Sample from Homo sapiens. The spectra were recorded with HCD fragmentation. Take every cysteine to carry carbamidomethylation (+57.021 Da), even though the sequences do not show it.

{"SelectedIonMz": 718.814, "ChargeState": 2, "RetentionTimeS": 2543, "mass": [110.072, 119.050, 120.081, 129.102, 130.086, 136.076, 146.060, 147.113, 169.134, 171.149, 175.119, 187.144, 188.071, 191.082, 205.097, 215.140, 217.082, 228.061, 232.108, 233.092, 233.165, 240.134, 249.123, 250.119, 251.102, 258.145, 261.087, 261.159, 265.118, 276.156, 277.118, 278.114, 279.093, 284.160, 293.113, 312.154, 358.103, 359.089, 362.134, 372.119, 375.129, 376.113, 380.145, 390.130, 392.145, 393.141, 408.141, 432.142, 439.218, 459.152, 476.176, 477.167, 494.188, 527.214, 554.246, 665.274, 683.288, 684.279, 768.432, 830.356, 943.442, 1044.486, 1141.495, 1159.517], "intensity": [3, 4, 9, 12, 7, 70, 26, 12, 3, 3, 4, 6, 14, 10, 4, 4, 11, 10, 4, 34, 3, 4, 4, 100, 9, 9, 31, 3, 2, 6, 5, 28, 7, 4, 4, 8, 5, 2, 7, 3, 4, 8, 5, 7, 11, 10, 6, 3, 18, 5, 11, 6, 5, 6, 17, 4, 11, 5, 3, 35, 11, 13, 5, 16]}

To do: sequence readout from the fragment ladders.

Precursor m/z 718.814, charge 2+, neutral mass 1435.613 Da.

Series: y; read from: C-terminus; start: water plus a proton (19.018):
y1 147.113: +128.095 = K
y2 276.156: +129.043 = E
y3 439.218: +163.062 = Y
y4 554.246: +115.028 = D
y5 683.288: +129.042 = E
y6 830.356: +147.068 = F
y7 943.442: +113.086 = L/I
y8 1044.486: +101.044 = T
y9 1159.517: +115.031 = D
From: last y ion; to: whole peptide (MH+); difference: 277.10 = tentatively N + Y, order unknown

Starting from a proton (1.007), the b series reads from the N-terminus:
b2 278.114: +277.107 = tentatively N + Y, order unknown
b3 393.141: +115.027 = D
b4 494.188: +101.047 = T

So far the sequence reads [gap 277.107]DTLFEDYEK, with masses in place of the unread parts. L stands for leucine or isoleucine, which have the same mass.

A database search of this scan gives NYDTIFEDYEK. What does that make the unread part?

277.107: NY, 277.106 by calculation
Peptide mass: 1435.614 Da (calculated).

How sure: 0.99
Labelled peaks: {"120.081": "Imm-F", "129.102": "y1-H2O", "130.086": "y1-NH3", "136.076": "Imm-Y", "147.113": "y1", "187.144": "internal-TI-CO", "215.140": "internal-TI", "217.082": "internal-DT", "233.165": "internal-IF-CO", "249.123": "internal-FE-CO", "250.119": "a2", "258.145": "y2-H2O", "261.087": "b2-NH3", "261.159": "internal-IF", "265.118": "internal-YE-CO", "276.156": "y2", "277.118": "internal-FE", "278.114": "b2", "293.113": "internal-YE", "362.134": "internal-YDT-H2O", "375.129": "b3-H2O", "376.113": "b3-NH3", "380.145": "internal-YDT", "390.130": "internal-EDY-H2O", "392.145": "internal-FED", "393.141": "b3", "408.141": "internal-EDY", "439.218": "y3", "476.176": "b4-H2O", "477.167": "b4-NH3", "494.188": "b4", "554.246": "y4", "665.274": "y5-H2O", "683.288": "y5", "830.356": "y6", "943.442": "y7", "1044.486": "y8", "1141.495": "y9-H2O", "1159.517": "y9"}